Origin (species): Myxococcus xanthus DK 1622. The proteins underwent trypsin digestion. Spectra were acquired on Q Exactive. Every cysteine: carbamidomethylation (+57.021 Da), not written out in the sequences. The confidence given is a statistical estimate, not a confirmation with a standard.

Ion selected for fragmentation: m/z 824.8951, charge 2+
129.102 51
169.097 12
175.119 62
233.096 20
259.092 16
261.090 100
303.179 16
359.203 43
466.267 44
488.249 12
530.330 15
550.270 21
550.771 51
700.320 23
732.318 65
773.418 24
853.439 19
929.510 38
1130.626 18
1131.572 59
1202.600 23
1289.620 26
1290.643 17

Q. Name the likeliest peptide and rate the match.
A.
- MEVSAN[+0.9840]SGVSVVEPSR [good, 95%]

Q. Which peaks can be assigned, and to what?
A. 175.119: y1+ | 233.096: a2+ | 261.090: b2+ | 359.203: y3+ | 488.249: y4+ | 773.418: y7+ | 929.510: y9+ | 1131.572: y11+ | 1202.600: y12+ | 1289.620: y13+

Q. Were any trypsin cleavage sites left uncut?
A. Zero missed sites.